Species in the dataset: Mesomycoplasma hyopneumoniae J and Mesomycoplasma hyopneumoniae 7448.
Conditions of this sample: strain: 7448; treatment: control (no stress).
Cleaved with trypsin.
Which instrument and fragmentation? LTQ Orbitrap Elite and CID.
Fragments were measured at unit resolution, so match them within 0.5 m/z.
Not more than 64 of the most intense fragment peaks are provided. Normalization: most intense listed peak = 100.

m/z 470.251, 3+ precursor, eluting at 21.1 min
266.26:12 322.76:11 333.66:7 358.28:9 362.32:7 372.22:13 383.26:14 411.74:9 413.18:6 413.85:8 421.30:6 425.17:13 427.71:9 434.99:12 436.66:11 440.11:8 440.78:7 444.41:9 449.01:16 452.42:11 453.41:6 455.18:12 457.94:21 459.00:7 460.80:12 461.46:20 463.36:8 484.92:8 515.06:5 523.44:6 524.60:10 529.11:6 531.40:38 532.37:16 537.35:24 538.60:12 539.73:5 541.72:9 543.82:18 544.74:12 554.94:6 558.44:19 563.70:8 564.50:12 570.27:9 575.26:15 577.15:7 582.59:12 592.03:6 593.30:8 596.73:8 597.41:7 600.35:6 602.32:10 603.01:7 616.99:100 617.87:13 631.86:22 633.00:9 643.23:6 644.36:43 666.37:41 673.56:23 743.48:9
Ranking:
  KIEASDVENYIK [secure, 99%]
Molecular formula: C62H101N15O22; Matched intensity: 25%; Cleavages seen: 4 of 11; Source protein: Dihydrolipoamide acetyltransferase (pdhC, Q4A9I2); Position in protein: 30-41; Observed mass: 1407.731 Da; Order not fixed by the main ion series: K1-S5, N9-K12
Identified fragments: 537.35 -> y_4, 666.37 -> y_5, 383.26 -> y_6(2+), 440.78 -> y_7(2+), 644.36 -> b_6, 322.76 -> b_6(2+), 743.48 -> b_7, 372.22 -> b_7(2+), 436.66 -> b_8(2+), 575.26 -> b_10(2+) or y_10-H2O(2+), 631.86 -> b_11(2+) or y_11-H2O(2+)